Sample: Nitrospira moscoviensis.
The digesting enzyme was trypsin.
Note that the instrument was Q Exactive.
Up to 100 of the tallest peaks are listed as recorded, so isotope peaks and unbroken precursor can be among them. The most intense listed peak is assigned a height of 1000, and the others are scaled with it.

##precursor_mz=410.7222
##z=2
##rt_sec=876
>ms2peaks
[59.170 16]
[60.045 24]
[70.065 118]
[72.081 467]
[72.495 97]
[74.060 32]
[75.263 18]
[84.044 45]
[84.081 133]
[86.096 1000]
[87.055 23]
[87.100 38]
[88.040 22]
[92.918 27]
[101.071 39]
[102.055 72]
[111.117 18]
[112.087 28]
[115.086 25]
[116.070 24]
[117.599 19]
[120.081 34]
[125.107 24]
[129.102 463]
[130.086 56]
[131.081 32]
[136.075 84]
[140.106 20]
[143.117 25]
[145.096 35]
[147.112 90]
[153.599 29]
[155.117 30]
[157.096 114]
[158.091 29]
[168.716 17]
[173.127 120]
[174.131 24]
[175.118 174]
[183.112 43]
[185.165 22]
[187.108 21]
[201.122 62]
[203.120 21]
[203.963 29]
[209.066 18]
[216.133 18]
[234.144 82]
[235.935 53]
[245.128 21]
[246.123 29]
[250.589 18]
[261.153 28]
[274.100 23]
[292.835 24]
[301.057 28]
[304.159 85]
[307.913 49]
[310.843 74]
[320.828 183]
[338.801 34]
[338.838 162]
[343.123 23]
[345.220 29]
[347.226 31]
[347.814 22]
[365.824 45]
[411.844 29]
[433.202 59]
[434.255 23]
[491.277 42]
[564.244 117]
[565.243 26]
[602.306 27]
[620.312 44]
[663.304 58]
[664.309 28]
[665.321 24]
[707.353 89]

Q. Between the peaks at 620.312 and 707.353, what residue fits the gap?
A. The observed gap, 87.041, agrees with the residue mass of serine (S), 87.032.

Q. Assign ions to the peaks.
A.
147.112	y1+
234.144	y2+
347.226	y3+
434.255	y4+
491.277	y5+
620.312	y6+
707.353	y7+
201.122	b2+
129.102	y1-H2O+
130.086	y1-NH3+
216.133	y2-H2O+
602.306	y6-H2O+
183.112	b2-H2O+
173.127	a2+
274.100	int(SEG)
60.045	imm S
84.044	imm E-H2O
84.081	imm K-NH3
86.096	imm L/I
102.055	imm E
87.100	imm L/I 13C
174.131	a2+ 13C

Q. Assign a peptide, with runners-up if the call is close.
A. LSEGSLSK
Estimated probability: 99%

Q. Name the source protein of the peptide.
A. Ribonuclease 3 (rnc, A0A0K2G815), residues 77 to 84.

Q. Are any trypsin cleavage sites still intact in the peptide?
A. Missed sites: 0.

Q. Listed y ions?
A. y1, y2, y3, y4, y5, y6 and y7.

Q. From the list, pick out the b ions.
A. b2.